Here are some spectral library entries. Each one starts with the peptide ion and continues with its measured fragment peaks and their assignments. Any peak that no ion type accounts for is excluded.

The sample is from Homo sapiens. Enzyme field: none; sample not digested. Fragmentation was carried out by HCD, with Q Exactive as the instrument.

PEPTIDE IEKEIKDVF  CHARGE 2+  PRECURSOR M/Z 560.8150
215.139   100 = a2+
878.497   90 = y7+
120.080   73 = immonium F
439.752   73 = y7++
166.086   71 = y1+
243.134   67 = b2+
478.275   48 = b8++
1007.540   43 = y8+
495.269   38 = y8-H2O++
428.743   35 = b7++
750.405   30 = y6+
508.277   26 = y4+
621.361   26 = y5+
856.480   25 = b7+
613.355   24 = b5+
500.271   24 = b4+
860.495   20 = y7-H2O+
955.544   17 = b8+
265.155   15 = y2+
989.536   14 = y8-H2O+
How sure: secure, 99%

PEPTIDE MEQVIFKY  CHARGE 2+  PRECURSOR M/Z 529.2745
233.095   100 = a2+
182.081   80 = y1+
276.170   77 = int FK
310.176   71 = y2+
389.149   61 = b3+
457.244   60 = y3+
136.075   58 = immonium Y
261.090   57 = b2+
120.081   50 = immonium F
926.497   42 = y7+
570.328   34 = y4+
797.456   34 = y6+
669.396   33 = y5+
488.217   30 = b4+
780.429   23 = y6-NH3+
228.134   21 = int QV
341.218   19 = int QVI
357.177   17 = int EQV
258.108   16 = int EQ
200.139   16 = int QV-CO
339.166   14 = int EQV-H2O
389.254   12 = int IFK
213.159   12 = int VI
240.098   12 = int EQ-H2O
470.264   10 = int EQVI
460.223   9 = a4+
261.159   8 = int IF
908.491   8 = y7-H2O+
601.302   7 = b5+
293.149   7 = y2-NH3+
How sure: secure, 99%

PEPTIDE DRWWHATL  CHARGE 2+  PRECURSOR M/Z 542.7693
391.180   100 = b5++
426.698   57 = b6++
477.222   39 = b7++
533.763   37 = precursor-H2O++
781.352   35 = b5+
644.294   21 = b4+
233.150   21 = y2+
468.216   18 = b7-H2O++
852.389   12 = b6+
132.102   8 = y1+
286.176   6 = y3-H2O+
753.358   6 = a5+
485.255   6 = y7++
616.296   6 = a4+
441.245   6 = y4+
824.394   4 = a6+
476.250   4 = y7-H2O++
272.135   4 = b2+
How sure: secure, 99%